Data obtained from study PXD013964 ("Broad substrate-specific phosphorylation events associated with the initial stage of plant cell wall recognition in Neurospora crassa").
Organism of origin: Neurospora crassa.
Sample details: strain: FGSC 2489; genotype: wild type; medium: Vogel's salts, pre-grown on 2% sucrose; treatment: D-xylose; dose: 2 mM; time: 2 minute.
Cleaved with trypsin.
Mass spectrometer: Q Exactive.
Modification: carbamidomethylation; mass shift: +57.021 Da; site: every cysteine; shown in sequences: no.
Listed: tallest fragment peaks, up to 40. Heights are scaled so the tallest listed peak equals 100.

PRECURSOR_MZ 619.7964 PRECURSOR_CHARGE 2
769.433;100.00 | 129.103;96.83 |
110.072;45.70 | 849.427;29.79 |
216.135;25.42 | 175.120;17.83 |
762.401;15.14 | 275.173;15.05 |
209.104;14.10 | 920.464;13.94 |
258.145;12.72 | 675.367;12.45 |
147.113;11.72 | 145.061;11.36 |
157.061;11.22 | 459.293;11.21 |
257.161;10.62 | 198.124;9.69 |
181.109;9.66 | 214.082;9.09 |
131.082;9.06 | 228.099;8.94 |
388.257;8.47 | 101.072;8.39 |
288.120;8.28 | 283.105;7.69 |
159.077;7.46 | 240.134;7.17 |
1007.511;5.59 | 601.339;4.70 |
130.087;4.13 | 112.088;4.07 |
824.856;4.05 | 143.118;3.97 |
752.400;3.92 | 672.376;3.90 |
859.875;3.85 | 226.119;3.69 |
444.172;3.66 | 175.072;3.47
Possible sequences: {"GSSSASSSEALQK": "99%"}
Mass error: -0.3 ppm
Share of listed intensity explained: 48%
Cleavages seen: 10 of 12
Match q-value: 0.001
Protein: Aminomethyltransferase (NCU02727, Q7SGC2)
Position in protein: 74-86
Order not fixed by the main ion series: G1-S2, S8-E9
Assigned peaks: 101.072 immonium Q | 129.103 y1-H2O+ | 130.087 y1-NH3+ | 145.061 b2+ | 147.113 y1+ | 214.082 b3-H2O+ | 257.161 y2-H2O+ | 258.145 y2-NH3+ | 275.173 y2+ | 288.120 internal-SEA | 388.257 y3+ | 459.293 y4+ | 675.367 y6+ | 762.401 y7+ | 849.427 y8+ | 920.464 y9+ | 1007.511 y10+